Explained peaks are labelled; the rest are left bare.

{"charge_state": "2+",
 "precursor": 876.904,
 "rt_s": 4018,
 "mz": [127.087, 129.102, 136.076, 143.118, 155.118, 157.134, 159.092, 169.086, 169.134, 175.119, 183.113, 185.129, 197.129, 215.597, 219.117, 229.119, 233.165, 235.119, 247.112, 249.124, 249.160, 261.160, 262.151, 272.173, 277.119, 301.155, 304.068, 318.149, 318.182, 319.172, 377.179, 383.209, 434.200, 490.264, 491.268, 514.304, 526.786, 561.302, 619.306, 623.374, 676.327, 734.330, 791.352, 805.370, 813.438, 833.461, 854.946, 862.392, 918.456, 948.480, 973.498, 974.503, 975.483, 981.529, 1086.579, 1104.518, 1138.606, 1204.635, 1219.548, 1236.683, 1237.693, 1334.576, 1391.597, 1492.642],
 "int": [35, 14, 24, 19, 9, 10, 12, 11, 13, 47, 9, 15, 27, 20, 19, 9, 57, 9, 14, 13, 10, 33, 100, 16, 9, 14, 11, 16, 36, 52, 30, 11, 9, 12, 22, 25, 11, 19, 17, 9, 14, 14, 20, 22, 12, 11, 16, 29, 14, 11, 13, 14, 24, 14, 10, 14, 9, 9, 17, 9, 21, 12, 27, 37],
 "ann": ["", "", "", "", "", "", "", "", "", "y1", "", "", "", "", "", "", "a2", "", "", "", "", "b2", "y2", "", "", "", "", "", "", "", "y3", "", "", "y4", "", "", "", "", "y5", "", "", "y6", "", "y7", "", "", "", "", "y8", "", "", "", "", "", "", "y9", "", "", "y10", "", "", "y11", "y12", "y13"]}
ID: IFTGDDE[Carbamidomethyl]LADELDSR (0.40); IFTGDDELADE[Carbamidomethyl]LDSR (0.20); IFTGDDELAD[Carbamidomethyl]ELDSR (0.10)

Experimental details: Origin (species): Methanococcus maripaludis. The sample: strain: JJ (DSM 2067); genome: CP026606; material: cells; medium: McSe medium. Proteins were subjected to digestion with trypsin. Instrument = Q Exactive; fragmentation = HCD.